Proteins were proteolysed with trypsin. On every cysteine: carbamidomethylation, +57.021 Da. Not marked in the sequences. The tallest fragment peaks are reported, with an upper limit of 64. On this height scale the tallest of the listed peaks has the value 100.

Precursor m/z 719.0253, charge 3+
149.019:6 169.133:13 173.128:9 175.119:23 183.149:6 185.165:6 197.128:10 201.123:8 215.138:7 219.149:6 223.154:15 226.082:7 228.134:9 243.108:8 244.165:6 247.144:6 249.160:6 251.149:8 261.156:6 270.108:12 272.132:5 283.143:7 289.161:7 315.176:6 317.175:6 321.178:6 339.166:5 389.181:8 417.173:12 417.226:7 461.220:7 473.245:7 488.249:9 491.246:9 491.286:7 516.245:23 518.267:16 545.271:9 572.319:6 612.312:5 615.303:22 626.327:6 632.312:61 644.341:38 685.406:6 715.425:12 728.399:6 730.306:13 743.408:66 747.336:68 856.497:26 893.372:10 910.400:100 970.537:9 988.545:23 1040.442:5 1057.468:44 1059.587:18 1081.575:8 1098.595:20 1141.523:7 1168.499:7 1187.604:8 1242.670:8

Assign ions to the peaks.
| m/z | ion |
|---|---|
| 910.400 | y7 |
| 747.336 | y6 |
| 743.408 | b7 |
| 632.312 | y5 |
| 1057.468 | y8 |
| 644.341 | b6 |
| 856.497 | b8 |
| 516.245 | int(PGDFV) |
| 175.119 | y1 |
| 1098.595 | b10 |
| 518.267 | y4 |
| 730.306 | y6-NH3 |
| 270.108 | int(PGD) |
| 417.173 | int(PGDF) |
| 893.372 | y7-NH3 |
| 228.134 | int(LN) |
| 970.537 | b9 |
| 545.271 | b5 |
| 1081.575 | b10-NH3 |
| 243.108 | int(NQ) |
| 289.161 | y2 |
| 1168.499 | y9-NH3 |
| 219.149 | int(FV-CO) |
| 247.144 | int(FV) |
| 626.327 | b6-H2O |
| 1040.442 | y8-NH3 |
| 272.132 | y2-NH3 |

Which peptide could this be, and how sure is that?
KPGDFVVLNQFYDNTQNR
Confidence: firm, 99%